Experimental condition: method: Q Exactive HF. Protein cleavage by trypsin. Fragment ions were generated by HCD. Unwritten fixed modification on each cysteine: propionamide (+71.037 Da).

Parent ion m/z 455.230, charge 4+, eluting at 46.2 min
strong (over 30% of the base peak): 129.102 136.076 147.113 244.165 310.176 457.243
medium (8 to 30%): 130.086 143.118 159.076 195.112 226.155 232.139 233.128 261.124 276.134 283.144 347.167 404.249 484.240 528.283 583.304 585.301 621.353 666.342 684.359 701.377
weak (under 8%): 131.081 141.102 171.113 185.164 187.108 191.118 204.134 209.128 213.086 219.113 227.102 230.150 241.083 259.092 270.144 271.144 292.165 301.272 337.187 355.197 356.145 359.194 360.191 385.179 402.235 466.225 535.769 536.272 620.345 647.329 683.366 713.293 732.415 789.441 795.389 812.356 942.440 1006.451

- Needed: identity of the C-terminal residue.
  K = lysine.

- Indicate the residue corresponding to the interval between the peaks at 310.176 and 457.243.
  The two peaks differ by 147.067; this matches phenylalanine (F), residue mass 147.068.

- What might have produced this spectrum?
  KPEEVTKEEYGAFYK (secure, 99%)

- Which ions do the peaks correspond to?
  147.113 [y1]; 310.176 [y2]; 457.243 [y3]; 528.283 [y4]; 585.301 [y5]; 1006.451 [y8]; 226.155 [b2]; 355.197 [b3]; 484.240 [b4]; 583.304 [b5]; 684.359 [b6]; 535.769 [b9^2]; 129.102 [y1-H2O]; 130.086 [y1-NH3]; 292.165 [y2-H2O]; 209.128 [b2-NH3]; 337.187 [b3-H2O]; 466.225 [b4-H2O]; 666.342 [b6-H2O]; 191.118 [internal-AF-CO]; 219.113 [internal-AF]; 227.102 [internal-PE]; 230.150 [internal-TK]; 241.083 [internal-EE-H2O]; 259.092 [internal-EE]; 276.134 [internal-GAF]; 356.145 [internal-PEE]; 359.194 [internal-TKE]; 136.076 [Y immonium]; 536.272 [b9^2 13C]

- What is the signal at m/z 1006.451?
  The identity of the m/z 1006.451 peak is y8: the last 8 residues (EEYGAFYK), charge 1+.

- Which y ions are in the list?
  y1, y2, y3, y4, y5 and y8.

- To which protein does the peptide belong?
  Histidine kinase/HSP90-like ATPase domain-containing protein (PANT1444_LOCUS2762, A0A6T7NR60, Phaeocystis antarctica), residues 279 to 293; the same sequence is also encoded elsewhere (other genes: 1).

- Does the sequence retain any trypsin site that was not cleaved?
  1 missed: after K7.